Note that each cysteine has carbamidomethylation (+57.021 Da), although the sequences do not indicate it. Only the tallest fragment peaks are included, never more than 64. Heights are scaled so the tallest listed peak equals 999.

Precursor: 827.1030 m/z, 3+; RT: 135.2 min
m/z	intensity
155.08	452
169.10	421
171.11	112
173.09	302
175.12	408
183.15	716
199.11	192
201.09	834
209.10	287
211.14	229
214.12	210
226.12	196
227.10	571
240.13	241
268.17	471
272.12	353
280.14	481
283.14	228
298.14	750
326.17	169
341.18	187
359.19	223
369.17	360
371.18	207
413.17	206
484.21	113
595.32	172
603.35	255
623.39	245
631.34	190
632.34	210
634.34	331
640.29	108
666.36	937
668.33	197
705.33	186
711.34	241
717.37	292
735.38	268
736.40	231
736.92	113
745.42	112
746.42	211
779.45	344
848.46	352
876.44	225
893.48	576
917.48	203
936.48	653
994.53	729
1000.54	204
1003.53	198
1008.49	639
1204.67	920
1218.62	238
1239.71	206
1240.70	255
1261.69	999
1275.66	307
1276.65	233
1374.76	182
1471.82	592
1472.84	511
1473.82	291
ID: AHAPGTVTLCPLGPLTNIATAFTR (90%)
Modified residues: only the fixed ones | Chemical formula: C110H179N31O32S | Error: -7.3 ppm | Bond coverage: 15 of 23 | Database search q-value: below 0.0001 | Protein: Inosine-uridine preferring nucleoside hydrolase (iunH, Q5LQL8) | Organism: Ruegeria pomeroyi | Measured neutral mass: 2478.287 Da | Residues whose order the peaks leave open: A1-H2, P4-V7, P14-L15, T20-T23
Marked peaks: 175.12 -> y1 +R, 595.32 -> y5, 666.36 -> y6 +A, 779.45 -> y7 +I, 893.48 -> y8 +N, 994.53 -> y9 +T, 1204.67 -> y11 +PL, 1261.69 -> y12 +G, 631.34 -> y12 2+, 1374.76 -> y13 +L, 1471.82 -> y14 +P, 736.40 -> y14 2+, 209.10 -> b2 +AH, 280.14 -> b3 +A, 634.34 -> b7, 735.38 -> b8 +T, 848.46 -> b9 +L, 1008.49 -> b10 +C, 1218.62 -> b12 +PL, 1275.66 -> b13 +G, 876.44 -> y8-NH3, 359.19 -> b4-H2O, 717.37 -> b8-H2O, 155.08 -> int PG, 169.10 -> int AP, 171.11 -> int LG, 173.09 -> int AT, 183.15 -> int PL-CO, 211.14 -> int PL, 226.12 -> int APG, 268.17 -> int PLG

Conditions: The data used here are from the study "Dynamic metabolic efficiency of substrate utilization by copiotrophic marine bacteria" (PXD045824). The study covers Alteromonas macleodii and Ruegeria pomeroyi DSS-3. Sample details: strain: DSS-3; material: cells; medium: acetate. Cleaved with trypsin. The mass spectrometer was Orbitrap Fusion.